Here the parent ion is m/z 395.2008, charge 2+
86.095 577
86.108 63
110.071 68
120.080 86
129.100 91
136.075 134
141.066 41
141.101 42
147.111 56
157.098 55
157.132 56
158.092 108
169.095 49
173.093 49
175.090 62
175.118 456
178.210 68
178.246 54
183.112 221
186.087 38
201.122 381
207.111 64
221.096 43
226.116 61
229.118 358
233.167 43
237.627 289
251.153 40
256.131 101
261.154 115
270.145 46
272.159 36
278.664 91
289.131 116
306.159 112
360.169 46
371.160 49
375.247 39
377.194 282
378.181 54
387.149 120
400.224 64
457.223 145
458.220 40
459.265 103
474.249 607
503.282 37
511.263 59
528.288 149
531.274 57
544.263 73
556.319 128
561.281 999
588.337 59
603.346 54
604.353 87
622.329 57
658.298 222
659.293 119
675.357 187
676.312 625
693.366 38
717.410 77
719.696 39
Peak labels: immonium L/I at 86.095; y1-17 at 158.092; y1 at 175.118; a2 at 201.122; b2 at 229.118; y4(2+) at 237.627; int SPA at 256.131; y2-17 at 289.131; y2 at 306.159; y3-17 at 360.169; y3 at 377.194; y4-17 at 457.223; y4 at 474.249; y5-17 at 544.263; y5 at 561.281; y6-18 at 658.298; y6 at 676.312
Best candidate: LDSPAMR
How sure: near certain
Modifications: none
Monoisotopic mass: 788.3851 Da
Precursor mass error: +2.5 ppm
Matched intensity: 62%
Bond coverage: 6 of 6
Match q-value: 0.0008
From protein: Uncharacterized protein (I4F81_008238, A0ACC3C6D4)
Neutral mass: 788.387 Da
Order not fixed by the main ion series: none

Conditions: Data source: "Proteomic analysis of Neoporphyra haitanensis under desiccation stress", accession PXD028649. Sample from Pyropia haitanensis. For digestion, trypsin was used. MS/MS on Orbitrap Fusion Lumos, fragmentation by HCD.